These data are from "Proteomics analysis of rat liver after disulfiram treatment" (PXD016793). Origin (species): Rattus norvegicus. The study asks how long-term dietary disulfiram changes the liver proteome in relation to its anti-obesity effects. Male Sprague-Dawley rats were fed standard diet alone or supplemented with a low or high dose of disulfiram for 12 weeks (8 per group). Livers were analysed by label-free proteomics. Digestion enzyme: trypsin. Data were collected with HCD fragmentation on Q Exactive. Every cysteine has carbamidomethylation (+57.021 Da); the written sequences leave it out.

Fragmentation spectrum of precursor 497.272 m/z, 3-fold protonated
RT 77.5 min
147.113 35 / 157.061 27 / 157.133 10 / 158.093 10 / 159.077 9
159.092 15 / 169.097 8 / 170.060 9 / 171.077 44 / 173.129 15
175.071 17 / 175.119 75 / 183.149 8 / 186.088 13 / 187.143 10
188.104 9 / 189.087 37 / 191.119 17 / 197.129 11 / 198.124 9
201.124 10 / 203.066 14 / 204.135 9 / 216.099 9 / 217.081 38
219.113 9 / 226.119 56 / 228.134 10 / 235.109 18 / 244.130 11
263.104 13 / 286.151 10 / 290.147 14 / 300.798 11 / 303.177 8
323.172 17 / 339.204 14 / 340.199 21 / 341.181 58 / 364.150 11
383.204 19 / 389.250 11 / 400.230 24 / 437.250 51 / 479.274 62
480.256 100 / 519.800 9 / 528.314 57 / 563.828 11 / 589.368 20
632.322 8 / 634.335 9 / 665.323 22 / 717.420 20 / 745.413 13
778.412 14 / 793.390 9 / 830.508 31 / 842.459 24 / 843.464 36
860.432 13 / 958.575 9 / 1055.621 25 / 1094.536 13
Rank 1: TDFAPQLQSLNKK - 0.99
PTMs: none
Formula: C66H108N18O21
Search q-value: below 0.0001
Species: Rattus norvegicus
Measured neutral mass: 1488.794 Da
Residues whose order the peaks leave open: T1-D2, S9-L10, N11-K12
Marked peaks:
147.113 35 [y1] / 157.061 27 [?] / 157.133 10 [?] / 158.093 10 [?] / 159.077 9 [?]
159.092 15 [?] / 169.097 8 [?] / 170.060 9 [?] / 171.077 44 [?] / 173.129 15 [?]
175.071 17 [?] / 175.119 75 [?] / 183.149 8 [?] / 186.088 13 [?] / 187.143 10 [?]
188.104 9 [?] / 189.087 37 [a2] / 191.119 17 [?] / 197.129 11 [?] / 198.124 9 [?]
201.124 10 [?] / 203.066 14 [?] / 204.135 9 [?] / 216.099 9 [?] / 217.081 38 [b2]
219.113 9 [?] / 226.119 56 [?] / 228.134 10 [?] / 235.109 18 [?] / 244.130 11 [?]
263.104 13 [?] / 286.151 10 [?] / 290.147 14 [?] / 300.798 11 [?] / 303.177 8 [?]
323.172 17 [?] / 339.204 14 [internal PQL] / 340.199 21 [?] / 341.181 58 [?] / 364.150 11 [b3]
383.204 19 [?] / 389.250 11 [y3] / 400.230 24 [?] / 437.250 51 [?] / 479.274 62 [?]
480.256 100 [?] / 519.800 9 [y9-NH3++] / 528.314 57 [y9++] / 563.828 11 [y10++] / 589.368 20 [y5]
632.322 8 [?] / 634.335 9 [?] / 665.323 22 [?] / 717.420 20 [y6] / 745.413 13 [?]
778.412 14 [?] / 793.390 9 [?] / 830.508 31 [y7] / 842.459 24 [?] / 843.464 36 [?]
860.432 13 [?] / 958.575 9 [y8] / 1055.621 25 [y9] / 1094.536 13 [?]